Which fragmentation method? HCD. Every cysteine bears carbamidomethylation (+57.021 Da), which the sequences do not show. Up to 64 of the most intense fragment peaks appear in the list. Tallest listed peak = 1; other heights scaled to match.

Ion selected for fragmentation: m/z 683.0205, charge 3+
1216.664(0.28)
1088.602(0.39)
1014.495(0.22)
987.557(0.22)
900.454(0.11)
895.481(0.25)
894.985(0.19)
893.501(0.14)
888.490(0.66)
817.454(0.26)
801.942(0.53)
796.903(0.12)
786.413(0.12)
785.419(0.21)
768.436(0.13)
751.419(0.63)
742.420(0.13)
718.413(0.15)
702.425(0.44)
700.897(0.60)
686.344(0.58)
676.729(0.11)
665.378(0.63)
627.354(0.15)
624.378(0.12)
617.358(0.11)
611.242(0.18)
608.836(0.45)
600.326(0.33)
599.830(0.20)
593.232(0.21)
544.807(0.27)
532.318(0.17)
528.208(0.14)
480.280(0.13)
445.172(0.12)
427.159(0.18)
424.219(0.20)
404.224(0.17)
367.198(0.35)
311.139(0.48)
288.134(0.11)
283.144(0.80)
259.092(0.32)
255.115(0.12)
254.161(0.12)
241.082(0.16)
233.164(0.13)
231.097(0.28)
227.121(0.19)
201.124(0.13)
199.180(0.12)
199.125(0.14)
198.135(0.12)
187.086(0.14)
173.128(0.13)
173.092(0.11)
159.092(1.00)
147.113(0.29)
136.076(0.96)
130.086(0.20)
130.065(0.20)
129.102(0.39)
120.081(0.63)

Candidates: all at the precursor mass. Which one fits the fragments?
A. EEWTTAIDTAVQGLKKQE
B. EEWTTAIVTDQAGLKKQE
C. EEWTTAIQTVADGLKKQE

C. How many b and y ions match? 11 for A, 11 for B and 16 for C.

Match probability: 90%
Identified fragments: 404.224: y3 | 532.318: y4 | 702.425: y6 | 817.454: y7 | 888.490: y8 | 987.557: y9 | 1088.602: y10 | 544.807: y10^2 | 1216.664: y11 | 608.836: y11^2 | 665.378: y12^2 | 700.897: y13^2 | 751.419: y14^2 | 801.942: y15^2 | 894.985: y16^2 | 259.092: b2 | 445.172: b3 | 599.830: y11-H2O^2 | 600.326: y11-NH3^2 | 742.420: y14-H2O^2 | 241.082: b2-H2O | 427.159: b3-H2O | 528.208: b4-H2O | 231.097: a2 | 173.092: internal-TA | 173.128: internal-TV-CO | 201.124: internal-TV | 288.134: internal-WT | 159.092: immonium W | 895.481: y16^2 iso1